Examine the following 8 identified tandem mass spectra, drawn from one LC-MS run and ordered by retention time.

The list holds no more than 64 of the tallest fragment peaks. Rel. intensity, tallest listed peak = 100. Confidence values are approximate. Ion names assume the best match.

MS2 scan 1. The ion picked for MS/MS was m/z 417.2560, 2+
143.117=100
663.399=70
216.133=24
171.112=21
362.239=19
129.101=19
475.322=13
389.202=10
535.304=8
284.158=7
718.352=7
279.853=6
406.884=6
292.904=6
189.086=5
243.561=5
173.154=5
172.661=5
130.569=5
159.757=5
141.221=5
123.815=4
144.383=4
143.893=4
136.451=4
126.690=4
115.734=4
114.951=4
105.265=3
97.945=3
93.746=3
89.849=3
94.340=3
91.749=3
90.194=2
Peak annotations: {"362.239": "y3 +SKK", "475.322": "y4 +I", "663.399": "y6 +ST", "171.112": "b2 +AV", "129.101": "y1-H2O", "143.117": "a2", "189.086": "int(ST)", "216.133": "int(SK)", "389.202": "int(STIS)"}
Peptide candidates:
* AVSTISKK	fairly confident, 85%
Modified residues: none
Protein: Large ribosomal subunit protein uL5 (rplE, A5FMY8)
Position in protein: 68-75
Protein's organism: Flavobacterium johnsoniae

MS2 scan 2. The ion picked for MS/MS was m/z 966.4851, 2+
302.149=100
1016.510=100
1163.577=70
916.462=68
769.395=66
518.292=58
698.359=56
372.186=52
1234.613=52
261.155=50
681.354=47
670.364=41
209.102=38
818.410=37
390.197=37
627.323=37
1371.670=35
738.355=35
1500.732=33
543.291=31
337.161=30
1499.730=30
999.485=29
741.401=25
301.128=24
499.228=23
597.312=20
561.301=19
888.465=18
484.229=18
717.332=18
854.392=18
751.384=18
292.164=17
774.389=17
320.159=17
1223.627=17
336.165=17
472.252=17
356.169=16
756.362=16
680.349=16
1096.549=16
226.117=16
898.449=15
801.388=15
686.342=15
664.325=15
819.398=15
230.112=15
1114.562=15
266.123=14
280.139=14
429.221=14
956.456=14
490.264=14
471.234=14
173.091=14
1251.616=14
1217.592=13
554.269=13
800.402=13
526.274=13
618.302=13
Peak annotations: {"261.155": "y2 +NK", "390.197": "y3 +E", "518.292": "y4 +K", "681.354": "y5 +Y", "818.410": "y6 +H", "1016.510": "y8 +PT", "1163.577": "y9 +F", "1234.613": "y10 +A", "1371.670": "y11 +H", "686.342": "y11++", "1499.730": "y13 +GA", "173.091": "b2 +AT", "320.159": "b3 +F", "490.264": "b5 +LG", "561.301": "b6 +A", "698.359": "b7 +H", "769.395": "b8 +A", "916.462": "b9 +F", "1114.562": "b11 +PT", "1251.616": "b12 +H", "372.186": "y3-H2O", "664.325": "y5-NH3", "800.402": "y6-H2O", "801.388": "y6-NH3", "999.485": "y8-NH3", "1217.592": "y10-NH3", "302.149": "b3-H2O", "472.252": "b5-H2O", "543.291": "b6-H2O", "680.349": "b7-H2O", "751.384": "b8-H2O", "898.449": "b9-H2O", "1096.549": "b11-H2O", "292.164": "a3", "670.364": "a7", "741.401": "a8", "888.465": "a9", "1223.627": "a12", "209.102": "int(AH)", "266.123": "int(GAH)", "280.139": "int(AHA)", "301.128": "int(HY)", "336.165": "int(PTH)", "337.161": "int(GAHA)", "356.169": "int(HAF)", "429.221": "int(HYK)", "499.228": "int(PTHY)", "627.323": "int(PTHYK)", "756.362": "int(PTHYKE)", "1500.732": "y13 isotope"}
Peptide candidates:
* ATFLGAHAFPTHYKENK	confident, 99%
Modified residues: none
Protein: Imidazolonepropionase (hutI, A5FB49)
Position in protein: 177-193
Protein's organism: Flavobacterium johnsoniae

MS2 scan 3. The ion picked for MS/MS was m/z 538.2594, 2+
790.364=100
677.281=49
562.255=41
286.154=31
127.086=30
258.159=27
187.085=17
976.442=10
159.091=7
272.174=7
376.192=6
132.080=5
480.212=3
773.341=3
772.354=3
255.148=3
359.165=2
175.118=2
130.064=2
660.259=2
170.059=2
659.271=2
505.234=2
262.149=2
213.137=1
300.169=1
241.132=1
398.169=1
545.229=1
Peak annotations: {"175.118": "y1 +R", "262.149": "y2 +S", "376.192": "y3 +N", "505.234": "y4 +E", "562.255": "y5 +G", "677.281": "y6 +D", "790.364": "y7 +L", "976.442": "y8 +W", "286.154": "b2 +VW", "359.165": "y3-NH3", "545.229": "y5-NH3", "659.271": "y6-H2O", "660.259": "y6-NH3", "772.354": "y7-H2O", "773.341": "y7-NH3", "480.212": "y8-NH3++", "258.159": "a2", "272.174": "int(WL-CO)", "300.169": "int(WL)", "159.091": "immonium W"}
Peptide candidates:
* VWLDGENSR	confident, 99%
Modified residues: none
Protein: Metallophosphoesterase (Fjoh_4929, A5FA43)
Position in protein: 1193-1201
Protein's organism: Flavobacterium johnsoniae

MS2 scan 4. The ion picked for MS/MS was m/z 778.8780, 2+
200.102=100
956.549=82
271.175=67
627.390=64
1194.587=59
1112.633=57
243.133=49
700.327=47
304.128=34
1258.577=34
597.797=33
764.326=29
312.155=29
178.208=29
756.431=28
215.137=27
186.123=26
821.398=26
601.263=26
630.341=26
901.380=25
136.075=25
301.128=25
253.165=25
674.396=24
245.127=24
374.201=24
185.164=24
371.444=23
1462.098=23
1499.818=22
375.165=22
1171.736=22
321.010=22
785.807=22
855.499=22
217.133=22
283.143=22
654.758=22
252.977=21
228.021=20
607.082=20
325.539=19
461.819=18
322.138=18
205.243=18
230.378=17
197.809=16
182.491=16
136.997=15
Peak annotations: {"601.263": "y5", "764.326": "y6 +Y", "901.380": "y7 +H", "1258.577": "y10 +PFL", "200.102": "b3 +AAG", "186.123": "y2-H2O", "374.201": "y4-CH4SO", "700.327": "y6-CH4SO", "1194.587": "y10-CH4SO", "136.075": "immonium Y"}
Peptide candidates:
* AAGVPFLHYYSM[Oxidation]GK	fairly confident, 90%
Modified residues: oxidation on M12
Protein: Methylenetetrahydrofolate reductase (Fjoh_1511, A5FJS5)
Position in protein: 293-306
Protein's organism: Flavobacterium johnsoniae

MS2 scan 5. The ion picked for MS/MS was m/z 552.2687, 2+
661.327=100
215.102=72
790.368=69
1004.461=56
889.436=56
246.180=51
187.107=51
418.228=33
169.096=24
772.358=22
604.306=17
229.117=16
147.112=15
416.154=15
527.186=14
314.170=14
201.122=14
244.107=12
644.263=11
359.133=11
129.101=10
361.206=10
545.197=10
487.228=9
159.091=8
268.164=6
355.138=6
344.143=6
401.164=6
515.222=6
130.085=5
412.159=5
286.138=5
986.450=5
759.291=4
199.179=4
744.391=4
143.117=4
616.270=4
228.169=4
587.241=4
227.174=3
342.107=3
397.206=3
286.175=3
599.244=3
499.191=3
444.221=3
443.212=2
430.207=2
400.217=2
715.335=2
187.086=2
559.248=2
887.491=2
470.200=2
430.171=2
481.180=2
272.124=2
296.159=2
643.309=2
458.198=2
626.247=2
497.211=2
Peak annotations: {"147.112": "y1 +K", "246.180": "y2 +V", "361.206": "y3 +D", "418.228": "y4 +G", "604.306": "y5 +W", "661.327": "y6 +G", "790.368": "y7 +E", "889.436": "y8 +V", "1004.461": "y9 +D", "215.102": "b2 +VD", "314.170": "b3 +V", "443.212": "b4 +E", "129.101": "y1-H2O", "130.085": "y1-NH3", "228.169": "y2-H2O", "400.217": "y4-H2O", "772.358": "y7-H2O", "986.450": "y9-H2O", "296.159": "b3-H2O", "187.107": "a2", "286.175": "a3", "201.122": "int(VE-CO)", "229.117": "int(VE)", "244.107": "int(GW)", "272.124": "int(GDV)", "286.138": "int(VEG)", "344.143": "int(DVE)", "359.133": "int(WGD)", "401.164": "int(DVEG)", "416.154": "int(GWGD)", "430.171": "int(EGWG)", "458.198": "int(WGDV)", "159.091": "immonium W"}
Peptide candidates:
* VDVEGWGDVK	confident, 99%
Modified residues: none
Protein: Inorganic pyrophosphatase (ppa, A5FJW5)
Position in protein: 140-149
Protein's organism: Flavobacterium johnsoniae

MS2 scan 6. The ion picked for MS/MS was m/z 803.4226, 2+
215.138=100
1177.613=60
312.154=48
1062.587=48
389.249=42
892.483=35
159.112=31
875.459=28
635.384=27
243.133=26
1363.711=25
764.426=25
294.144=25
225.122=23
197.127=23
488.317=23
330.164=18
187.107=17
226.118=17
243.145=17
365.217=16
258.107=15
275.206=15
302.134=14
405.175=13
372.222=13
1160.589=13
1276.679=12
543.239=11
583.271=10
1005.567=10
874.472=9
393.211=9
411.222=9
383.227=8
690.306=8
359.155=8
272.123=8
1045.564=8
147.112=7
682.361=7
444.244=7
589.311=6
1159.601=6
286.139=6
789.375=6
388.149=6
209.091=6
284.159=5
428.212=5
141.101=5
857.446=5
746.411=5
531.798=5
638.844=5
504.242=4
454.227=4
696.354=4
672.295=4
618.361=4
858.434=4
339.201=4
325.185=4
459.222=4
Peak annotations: {"147.112": "y1 +K", "275.206": "y2 +K", "389.249": "y3 +N", "488.317": "y4 +V", "635.384": "y5 +F", "764.426": "y6 +E", "892.483": "y7 +Q", "1005.567": "y8 +I", "1062.587": "y9 +G", "531.798": "y9++", "1177.613": "y10 +D", "589.311": "y10++", "1276.679": "y11 +V", "638.844": "y11++", "1363.711": "y12 +S", "682.361": "y12++", "243.133": "b2 +EL", "330.164": "b3 +S", "372.222": "y3-NH3", "618.361": "y5-NH3", "746.411": "y6-H2O", "874.472": "y7-H2O", "875.459": "y7-NH3", "1045.564": "y9-NH3", "1159.601": "y10-H2O", "1160.589": "y10-NH3", "225.122": "b2-H2O", "312.154": "b3-H2O", "411.222": "b4-H2O", "583.271": "b6-H2O", "696.354": "b7-H2O", "215.138": "a2", "159.112": "int(SV-CO)", "187.107": "int(SV)", "243.145": "int(NK)", "258.107": "int(QE)", "272.123": "int(VDG)", "286.139": "int(DGI)", "302.134": "int(SVD)", "359.155": "int(SVDG)", "405.175": "int(QEF)", "428.212": "int(GIQE)", "504.242": "int(QEFV)"}
Peptide candidates:
* ELSVDGIQEFVNKK	confident, 99%
Modified residues: none
Protein: Aldehyde dehydrogenase (Fjoh_4244, A5FC19)
Position in protein: 432-445
Protein's organism: Flavobacterium johnsoniae

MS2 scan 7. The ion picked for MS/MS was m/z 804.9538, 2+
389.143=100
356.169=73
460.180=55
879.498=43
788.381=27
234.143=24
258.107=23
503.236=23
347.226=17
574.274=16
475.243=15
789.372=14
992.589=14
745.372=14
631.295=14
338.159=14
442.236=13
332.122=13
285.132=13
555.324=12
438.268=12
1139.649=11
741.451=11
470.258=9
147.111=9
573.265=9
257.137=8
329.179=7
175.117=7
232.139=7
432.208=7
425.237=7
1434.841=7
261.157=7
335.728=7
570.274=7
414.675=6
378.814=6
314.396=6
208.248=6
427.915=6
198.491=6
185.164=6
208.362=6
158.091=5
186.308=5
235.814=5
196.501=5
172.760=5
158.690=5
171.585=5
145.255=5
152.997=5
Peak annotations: {"147.111": "y1 +K", "442.236": "y4 +HSA", "555.324": "y5 +I", "879.498": "y9", "992.589": "y10 +I", "1139.649": "y11 +F", "258.107": "b3 +AGE", "470.258": "b5 +VL"}
Peptide candidates:
* AGEVLFIPAGVIHSAK	fairly confident, 90%
Modified residues: none
Protein: Cupin 2, conserved barrel domain protein (Fjoh_4006, A5FCQ2)
Position in protein: 96-111
Protein's organism: Flavobacterium johnsoniae

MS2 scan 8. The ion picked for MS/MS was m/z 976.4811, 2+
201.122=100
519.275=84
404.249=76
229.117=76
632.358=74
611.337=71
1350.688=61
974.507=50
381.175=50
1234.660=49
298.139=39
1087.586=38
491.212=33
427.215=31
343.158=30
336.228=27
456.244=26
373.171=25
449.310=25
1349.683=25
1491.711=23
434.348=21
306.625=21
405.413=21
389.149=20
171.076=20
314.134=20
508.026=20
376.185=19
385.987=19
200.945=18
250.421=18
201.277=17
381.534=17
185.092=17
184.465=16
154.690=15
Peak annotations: {"404.249": "y4", "519.275": "y5 +D", "632.358": "y6 +I", "974.507": "y9 +DQV", "1087.586": "y10 +L", "1234.660": "y11 +F", "1349.683": "y12 +D", "229.117": "b2 +DL", "389.149": "b3 +C[Carbamidomethyl]", "201.122": "a2", "343.158": "int(DQV)", "373.171": "int(IDSG)", "376.185": "int(LDF)", "456.244": "int(LDQV)", "491.212": "int(DFLD)"}
Peptide candidates:
* DLC[Carbamidomethyl]TLDFLDQVIDSGIK	confident, 99%
Modified residues: carbamidomethylation on C3
Protein: Predicted collagenase (Porphyromonas type) MEROPS family U32 (Fjoh_0903, A5FLH8)
Position in protein: 235-251
Protein's organism: Flavobacterium johnsoniae

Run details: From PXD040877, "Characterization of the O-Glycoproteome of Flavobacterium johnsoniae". Taxon: Flavobacterium johnsoniae UW101. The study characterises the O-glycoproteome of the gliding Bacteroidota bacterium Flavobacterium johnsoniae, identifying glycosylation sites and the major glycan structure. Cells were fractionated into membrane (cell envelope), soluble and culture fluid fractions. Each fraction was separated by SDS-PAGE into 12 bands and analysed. The sample: strain: UW101; material: soluble fraction; extract: SDS-PAGE gel bands, trypsin digest. The peptides result from digestion with trypsin. Tandem mass spectra were obtained on Orbitrap Fusion Lumos.